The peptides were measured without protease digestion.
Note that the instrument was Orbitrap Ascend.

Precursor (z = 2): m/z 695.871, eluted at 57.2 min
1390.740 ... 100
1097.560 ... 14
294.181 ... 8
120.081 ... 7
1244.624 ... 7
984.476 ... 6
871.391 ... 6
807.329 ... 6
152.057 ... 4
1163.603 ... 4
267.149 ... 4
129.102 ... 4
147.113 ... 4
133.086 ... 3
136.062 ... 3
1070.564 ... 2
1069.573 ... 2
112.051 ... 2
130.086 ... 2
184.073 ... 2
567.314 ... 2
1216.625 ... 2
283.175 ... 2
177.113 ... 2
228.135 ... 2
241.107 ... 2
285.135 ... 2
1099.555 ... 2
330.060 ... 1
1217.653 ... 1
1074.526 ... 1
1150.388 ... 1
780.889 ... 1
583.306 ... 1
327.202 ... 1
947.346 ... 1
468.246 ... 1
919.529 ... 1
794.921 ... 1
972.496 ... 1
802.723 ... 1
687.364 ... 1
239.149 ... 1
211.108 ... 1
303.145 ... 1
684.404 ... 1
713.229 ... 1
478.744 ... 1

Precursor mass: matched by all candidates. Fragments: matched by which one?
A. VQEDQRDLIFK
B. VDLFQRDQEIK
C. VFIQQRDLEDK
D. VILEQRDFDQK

Option: A; peptide: VQEDQRDLIFK. Totals of matched b and y ions: 9 for A, 2 for B, 2 for C and 2 for D.

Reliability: confident, 99%
What each peak is: 120.081 [imm. F], 129.102 [y1-H2O], 130.086 [y1-NH3], 147.113 [y1], 211.108 [b2-NH3], 228.135 [b2], 294.181 [y2], 871.391 [b7], 919.529 [y7], 984.476 [b8], 1097.560 [b9], 1163.603 [y9], 1216.625 [a10], 1244.624 [b10], 1390.740 [precursor]